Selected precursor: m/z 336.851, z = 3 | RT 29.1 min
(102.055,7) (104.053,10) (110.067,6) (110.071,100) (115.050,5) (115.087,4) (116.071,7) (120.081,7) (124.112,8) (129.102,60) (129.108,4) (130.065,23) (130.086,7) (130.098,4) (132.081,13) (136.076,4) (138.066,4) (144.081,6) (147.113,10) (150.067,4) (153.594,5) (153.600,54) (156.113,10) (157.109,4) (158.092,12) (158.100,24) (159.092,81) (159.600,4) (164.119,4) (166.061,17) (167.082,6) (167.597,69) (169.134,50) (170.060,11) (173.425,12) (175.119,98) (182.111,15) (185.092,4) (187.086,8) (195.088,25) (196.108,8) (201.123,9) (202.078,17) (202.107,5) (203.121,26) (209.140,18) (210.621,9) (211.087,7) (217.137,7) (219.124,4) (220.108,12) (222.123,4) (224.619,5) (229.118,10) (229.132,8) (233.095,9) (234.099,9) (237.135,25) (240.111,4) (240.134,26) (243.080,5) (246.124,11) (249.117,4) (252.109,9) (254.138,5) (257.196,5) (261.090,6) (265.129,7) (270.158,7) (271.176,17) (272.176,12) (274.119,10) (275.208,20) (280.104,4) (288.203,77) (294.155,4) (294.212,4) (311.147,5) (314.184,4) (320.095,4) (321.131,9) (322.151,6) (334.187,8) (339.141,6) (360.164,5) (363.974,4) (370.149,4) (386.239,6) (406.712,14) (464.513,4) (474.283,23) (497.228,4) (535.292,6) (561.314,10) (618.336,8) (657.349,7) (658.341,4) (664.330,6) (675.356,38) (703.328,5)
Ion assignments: 175.119 (y1) | 288.203 (y2) | 474.283 (y3) | 561.314 (y4) | 618.336 (y5) | 675.356 (y6) | 406.712 (y7++) | 334.187 (b3) | 167.597 (b3++) | 196.108 (b4++) | 224.619 (b5++) | 157.109 (y1-H2O) | 158.092 (y1-NH3) | 271.176 (y2-NH3) | 229.132 (y3-NH3++) | 657.349 (y6-H2O) | 703.328 (b7-H2O) | 169.134 (a2) | 115.050 (internal GG) | 195.088 (internal HG) | 209.140 (internal VH-CO) | 237.135 (internal VH) | 246.124 (internal SW-CO) | 252.109 (internal HGG) | 274.119 (internal SW) | 294.155 (internal VHG) | 339.141 (internal HGGS) | 110.071 (Imm-H) | 159.092 (Imm-W)
Possible sequences: {"PVHGGSWIR": "weak, 55%", "PVHGGSWLR": "weak, 40%"}
Measured neutral mass: 1007.531 Da

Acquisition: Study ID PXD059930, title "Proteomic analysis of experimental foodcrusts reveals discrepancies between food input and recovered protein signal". Digestion protease: trypsin. Measured on Orbitrap Fusion (HCD).